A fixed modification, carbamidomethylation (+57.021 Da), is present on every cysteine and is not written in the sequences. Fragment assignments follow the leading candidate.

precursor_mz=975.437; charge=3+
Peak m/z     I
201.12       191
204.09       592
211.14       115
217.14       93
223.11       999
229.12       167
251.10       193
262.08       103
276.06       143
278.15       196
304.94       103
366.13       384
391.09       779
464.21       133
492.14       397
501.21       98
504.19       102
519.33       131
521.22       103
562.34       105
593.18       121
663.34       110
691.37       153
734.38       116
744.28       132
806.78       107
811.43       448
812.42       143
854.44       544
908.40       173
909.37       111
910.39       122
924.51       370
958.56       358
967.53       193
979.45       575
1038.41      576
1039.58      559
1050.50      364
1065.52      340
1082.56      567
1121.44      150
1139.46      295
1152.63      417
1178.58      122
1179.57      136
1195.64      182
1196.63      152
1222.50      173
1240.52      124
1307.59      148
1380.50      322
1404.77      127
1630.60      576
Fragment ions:
278.15 → y2 +MK
562.34 → y4 +K(+43.01)I
691.37 → y5 +E
854.44 → y6 +Y
967.53 → y7 +L
1082.56 → y8 +D
1195.64 → y9 +L
251.10 → b2 +SY
366.13 → b3 +D
909.37 → b8
1038.41 → b9 +E
1139.46 → b10 +T
1240.52 → b11 +T
1630.60 → b14 +CDD
1065.52 → y8-17
744.28 → b7-18
1121.44 → b10-18
1222.50 → b11-18
806.78 → b14-18^2+
223.11 → a2
201.12 → int(LD-28)
229.12 → int(LD)
276.06 → int(CD)
391.09 → int(CDD)
492.14 → int(TCDD)
501.21 → int(SHFE)
521.22 → int(DLYE)
Best candidate: SYDATSHFETTCDDVLDLYEK(+43.01)IMK, 0.90
Modifications: carbamylation on K21
Protein match: Rab GDP dissociation inhibitor (DPMN_121140, A0A9D4GSZ6)
Neutral mass: 2923.289 Da

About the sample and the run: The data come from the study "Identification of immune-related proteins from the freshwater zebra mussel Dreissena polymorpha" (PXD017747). The origin of the sample is Dreissena polymorpha. Digestion: trypsin. The experiment used Q Exactive HF as its mass spectrometer.